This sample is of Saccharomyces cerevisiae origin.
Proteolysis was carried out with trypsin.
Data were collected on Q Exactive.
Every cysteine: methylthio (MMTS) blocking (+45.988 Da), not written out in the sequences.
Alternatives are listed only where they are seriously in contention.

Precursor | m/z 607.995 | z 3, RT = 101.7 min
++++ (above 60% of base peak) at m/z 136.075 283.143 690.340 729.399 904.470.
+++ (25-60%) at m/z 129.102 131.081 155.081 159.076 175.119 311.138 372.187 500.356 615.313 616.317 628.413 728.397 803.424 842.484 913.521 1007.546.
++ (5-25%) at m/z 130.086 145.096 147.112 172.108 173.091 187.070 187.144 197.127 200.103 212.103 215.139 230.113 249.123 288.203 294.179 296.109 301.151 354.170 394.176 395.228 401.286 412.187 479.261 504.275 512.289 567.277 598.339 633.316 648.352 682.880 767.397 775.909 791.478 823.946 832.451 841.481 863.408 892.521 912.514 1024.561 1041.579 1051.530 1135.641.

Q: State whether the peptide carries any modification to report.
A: No.

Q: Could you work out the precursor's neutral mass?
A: Take the m/z, subtract 1.00728, multiply what remains by 3, and you get 1820.963 Da.

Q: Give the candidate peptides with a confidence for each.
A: SALGETQKDTYQVLLR
How sure: confident

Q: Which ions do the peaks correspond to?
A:
a2: 131.081
immonium Y: 136.075
b2: 159.076
y1: 175.119
y2: 288.203
int. QKD: 372.187
y3: 401.286
y4: 500.356
y8++: 504.275
y5: 628.413
y11++: 682.880
y13-NH3++: 767.397
y13++: 775.909
y6: 791.478
y14-NH3++: 823.946
y14++: 832.451
y7: 892.521
y8: 1007.546
y9: 1135.641